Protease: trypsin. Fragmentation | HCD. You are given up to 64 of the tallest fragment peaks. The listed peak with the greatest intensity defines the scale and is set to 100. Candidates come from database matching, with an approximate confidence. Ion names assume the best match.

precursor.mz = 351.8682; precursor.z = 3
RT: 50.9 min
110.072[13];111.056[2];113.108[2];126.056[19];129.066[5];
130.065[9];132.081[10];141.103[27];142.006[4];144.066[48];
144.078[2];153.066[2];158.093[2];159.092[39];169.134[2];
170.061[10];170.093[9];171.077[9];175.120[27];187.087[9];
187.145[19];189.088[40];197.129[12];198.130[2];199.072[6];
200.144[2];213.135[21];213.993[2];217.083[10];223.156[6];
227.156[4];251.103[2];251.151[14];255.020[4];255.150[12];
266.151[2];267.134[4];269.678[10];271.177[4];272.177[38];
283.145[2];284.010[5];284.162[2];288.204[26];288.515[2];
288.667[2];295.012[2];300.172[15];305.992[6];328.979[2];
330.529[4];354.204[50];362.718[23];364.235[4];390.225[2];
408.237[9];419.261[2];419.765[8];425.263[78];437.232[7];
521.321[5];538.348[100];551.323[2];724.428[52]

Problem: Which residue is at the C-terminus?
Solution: Arginine, written R.

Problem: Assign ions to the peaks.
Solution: y4 (538.348), y3 (425.263), y5 (724.428), y5-NH3++ (354.204), a2 (189.088), immonium W (159.092), internal IW-CO (272.177), y1 (175.120), y2 (288.204), y5++ (362.718), y3++ (213.135), internal IW (300.172), internal LH (251.151), immonium H (110.072), b2 (217.083), y4++ (269.678), y3-NH3 (408.237), internal WLH (437.232), internal LH-CO (223.156), b2-H2O (199.072), y4-NH3 (521.321), y2-NH3 (271.177), internal LHI (364.235), y1-NH3 (158.093), y6++ (419.261)

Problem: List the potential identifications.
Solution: DTIWLHIR, probability 0.99

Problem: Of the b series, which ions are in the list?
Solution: b2.

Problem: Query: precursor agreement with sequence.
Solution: The error is +5.7 ppm relative to the theoretical m/z of 351.8662.

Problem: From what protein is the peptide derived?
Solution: NADPH oxidase 5 (NOX5, Q96PH1), residues 502 to 509.

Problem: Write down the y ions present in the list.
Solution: y1, y2, y3, y4, y5 and y6.